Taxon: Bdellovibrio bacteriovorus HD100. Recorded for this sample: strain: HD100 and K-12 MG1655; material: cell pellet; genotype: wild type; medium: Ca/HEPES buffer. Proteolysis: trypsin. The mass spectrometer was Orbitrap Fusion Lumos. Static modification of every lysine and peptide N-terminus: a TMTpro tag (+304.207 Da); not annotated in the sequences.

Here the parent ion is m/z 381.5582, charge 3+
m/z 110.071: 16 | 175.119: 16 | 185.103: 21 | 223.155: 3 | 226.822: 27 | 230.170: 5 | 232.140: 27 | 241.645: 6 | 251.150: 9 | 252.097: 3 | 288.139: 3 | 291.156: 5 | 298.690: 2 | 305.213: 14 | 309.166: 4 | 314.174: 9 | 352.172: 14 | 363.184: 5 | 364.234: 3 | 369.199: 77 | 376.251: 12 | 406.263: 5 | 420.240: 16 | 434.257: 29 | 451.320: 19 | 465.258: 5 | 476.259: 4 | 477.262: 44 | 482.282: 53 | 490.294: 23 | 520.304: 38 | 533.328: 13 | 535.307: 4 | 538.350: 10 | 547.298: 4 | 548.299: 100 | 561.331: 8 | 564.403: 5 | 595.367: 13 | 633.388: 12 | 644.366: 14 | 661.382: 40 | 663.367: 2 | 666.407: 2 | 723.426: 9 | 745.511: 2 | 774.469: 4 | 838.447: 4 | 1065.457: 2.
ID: DGALLHGR
Match confidence: 99%
Precursor mass error: -0.1 ppm | Intensity explained: 71% | Bonds covered: 7 of 7 | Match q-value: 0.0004 | From protein: Peptidase C45 hydrolase domain-containing protein (Bd1988, Q6MLL9) | Taxon: Bdellovibrio bacteriovorus | Order not shown by the fragments: none
Fragment annotation: 110.071: imm(H) | 175.119: y1+ | 185.103: y3++ | 223.155: int LH-CO | 232.140: y2+ | 241.645: y4++ | 251.150: int LH | 305.213: intact tag | 352.172: y3-NH3+ | 364.234: int LLH | 369.199: y3+ | 420.240: b1+ | 465.258: y4-NH3+ | 477.262: b2+ | 482.282: y4+ | 520.304: a3+ | 548.299: b3+ | 595.367: y5+ | 633.388: a4+ | 661.382: b4+ | 666.407: y6+ | 723.426: y7+ | 774.469: b5+